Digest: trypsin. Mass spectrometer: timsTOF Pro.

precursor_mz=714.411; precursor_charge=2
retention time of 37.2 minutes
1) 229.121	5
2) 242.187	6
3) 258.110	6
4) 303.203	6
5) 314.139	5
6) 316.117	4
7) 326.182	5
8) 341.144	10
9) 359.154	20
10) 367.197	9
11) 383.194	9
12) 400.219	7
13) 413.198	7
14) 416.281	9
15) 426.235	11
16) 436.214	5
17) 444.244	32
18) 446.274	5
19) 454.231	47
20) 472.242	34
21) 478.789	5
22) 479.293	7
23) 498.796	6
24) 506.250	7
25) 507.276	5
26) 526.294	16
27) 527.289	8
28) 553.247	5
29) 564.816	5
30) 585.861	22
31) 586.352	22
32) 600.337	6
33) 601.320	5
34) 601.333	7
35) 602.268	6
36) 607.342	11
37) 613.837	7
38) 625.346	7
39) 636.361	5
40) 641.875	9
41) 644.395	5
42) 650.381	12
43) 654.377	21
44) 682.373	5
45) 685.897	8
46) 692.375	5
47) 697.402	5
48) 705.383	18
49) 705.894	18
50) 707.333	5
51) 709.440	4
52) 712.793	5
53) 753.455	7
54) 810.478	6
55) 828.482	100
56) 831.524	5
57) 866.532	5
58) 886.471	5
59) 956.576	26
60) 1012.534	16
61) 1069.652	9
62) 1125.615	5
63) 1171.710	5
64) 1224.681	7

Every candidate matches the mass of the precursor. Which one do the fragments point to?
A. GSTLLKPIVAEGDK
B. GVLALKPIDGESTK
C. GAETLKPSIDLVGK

Option C. Count the b and y ions that match: 1 for A, 2 for B and 17 for C.

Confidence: 0.99
Peak identities: internal LK at 242.187, b3 at 258.110, y3 at 303.203, b4-H2O at 341.144, b4 at 359.154, y4 at 416.281, a5 at 444.244, b5-H2O at 454.231, b5 at 472.242, y9(2+) at 478.789, y11(2+) at 585.861, b6 at 600.337, y12-NH3(2+) at 641.875, y6 at 644.395, y12(2+) at 650.381, y13(2+) at 685.897, precursor-NH3(2+) at 705.894, y8-H2O at 810.478, y8 at 828.482, y9 at 956.576, b10 at 1012.534, y10 at 1069.652, b11 at 1125.615, b12 at 1224.681